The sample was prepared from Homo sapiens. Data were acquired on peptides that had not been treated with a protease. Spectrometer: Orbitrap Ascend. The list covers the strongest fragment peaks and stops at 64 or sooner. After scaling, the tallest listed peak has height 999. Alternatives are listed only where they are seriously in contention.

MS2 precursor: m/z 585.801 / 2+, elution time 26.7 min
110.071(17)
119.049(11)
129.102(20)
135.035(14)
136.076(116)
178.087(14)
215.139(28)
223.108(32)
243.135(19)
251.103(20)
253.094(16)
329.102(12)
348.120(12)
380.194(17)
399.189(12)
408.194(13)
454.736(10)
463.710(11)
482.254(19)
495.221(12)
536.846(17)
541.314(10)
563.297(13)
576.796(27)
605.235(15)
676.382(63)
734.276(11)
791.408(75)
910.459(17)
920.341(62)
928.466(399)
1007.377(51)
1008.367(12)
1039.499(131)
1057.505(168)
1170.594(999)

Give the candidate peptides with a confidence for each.
IEHDKREMI (high)

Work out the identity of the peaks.
676.382 [y5+]; 791.408 [y6+ +D]; 928.466 [y7+ +H]; 1057.505 [y8+ +E]; 243.135 [b2+ +IE]; 380.194 [b3+ +H]; 495.221 [b4+ +D]; 454.736 [b7++ +KRE]; 1039.499 [b8+ +M]; 910.459 [y7-H2O+]; 215.139 [a2+]; 576.796 [p-H2O++]; 1170.594 [p+]; 110.071 [imm H]